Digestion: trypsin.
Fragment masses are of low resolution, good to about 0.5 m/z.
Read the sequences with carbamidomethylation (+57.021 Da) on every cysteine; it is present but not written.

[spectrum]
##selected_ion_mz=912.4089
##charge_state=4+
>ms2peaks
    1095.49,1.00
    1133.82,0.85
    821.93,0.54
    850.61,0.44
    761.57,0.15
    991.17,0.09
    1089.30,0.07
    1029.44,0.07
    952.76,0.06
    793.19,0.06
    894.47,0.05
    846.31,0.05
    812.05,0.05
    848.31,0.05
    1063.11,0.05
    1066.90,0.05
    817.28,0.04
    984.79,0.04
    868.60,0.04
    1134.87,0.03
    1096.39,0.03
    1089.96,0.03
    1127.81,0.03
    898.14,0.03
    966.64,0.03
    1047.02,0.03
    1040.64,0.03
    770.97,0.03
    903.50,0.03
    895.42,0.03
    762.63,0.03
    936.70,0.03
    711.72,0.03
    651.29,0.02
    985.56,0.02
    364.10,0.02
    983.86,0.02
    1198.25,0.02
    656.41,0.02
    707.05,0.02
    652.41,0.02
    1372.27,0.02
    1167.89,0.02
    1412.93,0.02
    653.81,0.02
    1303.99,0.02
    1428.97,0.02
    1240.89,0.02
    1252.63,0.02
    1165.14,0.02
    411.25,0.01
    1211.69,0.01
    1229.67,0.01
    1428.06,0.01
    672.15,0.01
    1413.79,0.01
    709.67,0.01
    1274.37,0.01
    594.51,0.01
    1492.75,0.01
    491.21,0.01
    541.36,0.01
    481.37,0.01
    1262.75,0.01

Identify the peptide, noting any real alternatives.
TFDPTDDQGQFFDRGESYQPVIFYHDEHQK, probability 0.99

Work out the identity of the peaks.
b3 (364.10); y5 (656.41); y11^2 (707.05); y12^2 (770.97); y20^3 (848.31); y24^3 (991.17); y17^2 (1066.90); y27^3 (1095.49); y28^3 (1133.82); y19^2 (1198.25)

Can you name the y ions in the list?
y5, y11, y12, y17, y19, y20, y24, y27 and y28.

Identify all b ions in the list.
b3.

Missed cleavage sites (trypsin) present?
Yes, 1; the enzyme did not cut after R14.